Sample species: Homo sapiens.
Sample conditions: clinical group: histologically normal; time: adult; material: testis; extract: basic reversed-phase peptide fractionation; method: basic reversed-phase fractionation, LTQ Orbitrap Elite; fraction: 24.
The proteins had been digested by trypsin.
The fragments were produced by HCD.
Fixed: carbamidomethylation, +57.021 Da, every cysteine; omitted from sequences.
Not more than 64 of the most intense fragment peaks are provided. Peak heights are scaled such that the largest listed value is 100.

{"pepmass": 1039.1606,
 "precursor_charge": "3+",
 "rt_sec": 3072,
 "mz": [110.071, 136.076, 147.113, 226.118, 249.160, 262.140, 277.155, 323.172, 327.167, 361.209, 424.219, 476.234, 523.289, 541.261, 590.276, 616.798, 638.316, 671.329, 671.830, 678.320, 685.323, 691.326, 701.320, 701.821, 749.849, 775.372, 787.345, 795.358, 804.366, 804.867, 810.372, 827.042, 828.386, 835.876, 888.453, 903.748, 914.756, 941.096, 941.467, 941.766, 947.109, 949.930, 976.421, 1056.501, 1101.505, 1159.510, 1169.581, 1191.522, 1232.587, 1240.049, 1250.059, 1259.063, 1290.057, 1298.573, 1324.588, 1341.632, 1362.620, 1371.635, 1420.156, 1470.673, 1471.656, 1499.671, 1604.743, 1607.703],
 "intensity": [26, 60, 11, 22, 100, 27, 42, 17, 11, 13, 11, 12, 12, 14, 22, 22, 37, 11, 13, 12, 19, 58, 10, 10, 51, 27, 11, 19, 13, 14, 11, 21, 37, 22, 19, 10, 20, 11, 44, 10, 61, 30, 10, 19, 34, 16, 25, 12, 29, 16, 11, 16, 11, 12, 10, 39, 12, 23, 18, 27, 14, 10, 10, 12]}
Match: YLPPQTVDHISQEHEGDLDLHTNDVDK (almost certain, 99%)
Mods: none; Molecular formula: C134H203N37O49; Calculated mass: 3114.4530 Da; Error: +2.2 ppm; Explained intensity: 67%; From protein: Brefeldin A-inhibited guanine nucleotide-exchange protein 1 (ARFGEF1, Q9Y6D6); Organism: Homo sapiens; Observed mass: 3114.460 Da; Residues the ladder does not order: Y1-L2, P4-D8, H9-E13, G16-D17
Peaks accounted for: imm H 110.071; imm Y 136.076; y1 147.113; int(PQ) 226.118; a2 249.160; y2 262.140; b2 277.155; int(PPQ) 323.172; int(PQT) 327.167; y3 361.209; int(PPQT) 424.219; y4 476.234; int(PPQTV) 523.289; int(PQTVD) 541.261; y5 590.276; int(PPQTVD) 638.316; int(PQTVDH) 678.320; y6 691.326; y14-H2O++ 795.358; y14++ 804.366; y14++ isotope 804.867; y7-H2O 810.372; y7 828.386; y24+++ 914.756; y8 941.467; y25+++ 947.109; y9 1056.501; y19++ 1101.505; y10 1169.581; y22-H2O++ 1250.059; y12-NH3 1324.588; y12 1341.632; y24-H2O++ 1362.620; y24++ 1371.635; y25++ 1420.156; y13 1470.673